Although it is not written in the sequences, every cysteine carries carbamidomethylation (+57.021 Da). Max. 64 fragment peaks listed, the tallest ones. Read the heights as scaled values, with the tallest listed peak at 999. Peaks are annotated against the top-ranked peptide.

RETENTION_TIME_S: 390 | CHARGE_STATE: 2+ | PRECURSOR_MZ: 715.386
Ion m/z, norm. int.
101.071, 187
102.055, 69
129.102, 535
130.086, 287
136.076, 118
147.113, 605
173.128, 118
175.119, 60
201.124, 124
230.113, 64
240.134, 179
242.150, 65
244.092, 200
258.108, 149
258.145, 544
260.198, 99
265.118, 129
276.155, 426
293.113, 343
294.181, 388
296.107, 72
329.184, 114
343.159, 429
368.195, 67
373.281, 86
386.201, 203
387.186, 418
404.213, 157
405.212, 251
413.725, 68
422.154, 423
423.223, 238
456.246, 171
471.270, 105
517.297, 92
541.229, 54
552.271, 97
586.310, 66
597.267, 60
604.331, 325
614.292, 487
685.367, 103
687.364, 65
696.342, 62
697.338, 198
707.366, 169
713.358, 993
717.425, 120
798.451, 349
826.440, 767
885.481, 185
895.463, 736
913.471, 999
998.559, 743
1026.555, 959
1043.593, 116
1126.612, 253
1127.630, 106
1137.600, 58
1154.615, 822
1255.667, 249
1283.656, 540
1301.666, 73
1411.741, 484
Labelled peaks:
mz,ion
147.113,y1 +K
276.155,y2 +E
404.213,y3 +Q
517.297,y4 +L
604.331,y5 +S
614.292,b5
713.358,b6 +V
826.440,b7 +I
413.725,b7++
913.471,b8 +S
1026.555,b9 +L
1154.615,b10 +Q
1283.656,b11 +E
129.102,y1-H2O
130.086,y1-NH3
258.145,y2-H2O
386.201,y3-H2O
387.186,y3-NH3
597.267,b5-NH3
405.212,b7-NH3++
895.463,b8-H2O
685.367,a6
798.451,a7
885.481,a8
998.559,a9
1126.612,a10
1255.667,a11
173.128,internal IS-CO
201.124,internal IS
230.113,internal EQ-CO
242.150,internal LQ
258.108,internal EQ
329.184,internal SLQ
101.071,Imm-Q
102.055,Imm-E
Possible peptides:
#1 RAEQEVISLQEK - confident, 99%
Bond coverage: 7 of 11
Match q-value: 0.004
Measured neutral mass: 1428.757 Da
Order taken from the database: R1-E5

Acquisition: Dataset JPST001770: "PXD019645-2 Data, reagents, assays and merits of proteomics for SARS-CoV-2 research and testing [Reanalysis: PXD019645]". Digestion: trypsin. Mass spectrometer: Orbitrap Fusion Lumos.